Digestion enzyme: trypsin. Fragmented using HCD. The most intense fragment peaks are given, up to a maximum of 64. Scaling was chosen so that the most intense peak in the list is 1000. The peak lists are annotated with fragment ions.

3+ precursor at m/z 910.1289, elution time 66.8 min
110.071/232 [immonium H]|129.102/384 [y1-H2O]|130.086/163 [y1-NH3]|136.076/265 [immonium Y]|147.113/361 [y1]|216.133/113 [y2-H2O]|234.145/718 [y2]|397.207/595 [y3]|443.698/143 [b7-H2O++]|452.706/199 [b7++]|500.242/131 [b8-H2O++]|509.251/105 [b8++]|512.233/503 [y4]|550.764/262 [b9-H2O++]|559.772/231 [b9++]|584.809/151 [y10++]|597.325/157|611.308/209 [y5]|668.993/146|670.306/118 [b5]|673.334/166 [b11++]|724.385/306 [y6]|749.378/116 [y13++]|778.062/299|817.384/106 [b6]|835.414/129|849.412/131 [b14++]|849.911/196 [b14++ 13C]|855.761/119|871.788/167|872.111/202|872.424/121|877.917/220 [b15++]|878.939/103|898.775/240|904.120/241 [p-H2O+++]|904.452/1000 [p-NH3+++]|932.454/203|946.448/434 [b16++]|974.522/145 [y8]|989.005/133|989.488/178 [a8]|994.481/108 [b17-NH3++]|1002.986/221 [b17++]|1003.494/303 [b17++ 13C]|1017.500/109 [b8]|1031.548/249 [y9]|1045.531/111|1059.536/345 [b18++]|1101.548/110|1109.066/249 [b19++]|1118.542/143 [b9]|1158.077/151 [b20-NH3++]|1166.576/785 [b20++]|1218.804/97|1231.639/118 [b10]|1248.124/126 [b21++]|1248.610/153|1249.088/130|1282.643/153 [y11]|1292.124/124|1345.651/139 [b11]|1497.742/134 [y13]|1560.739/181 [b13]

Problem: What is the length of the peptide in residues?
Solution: Residues: 23.

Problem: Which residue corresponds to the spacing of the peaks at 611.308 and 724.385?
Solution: Measured gap 113.077 versus residue mass 113.084: a match to leucine or isoleucine (L/I).

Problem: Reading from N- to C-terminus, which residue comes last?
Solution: Lysine, K.

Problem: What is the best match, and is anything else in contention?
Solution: DRFNHFSLTLNTNHGHILVDYSK
P(correct): 90%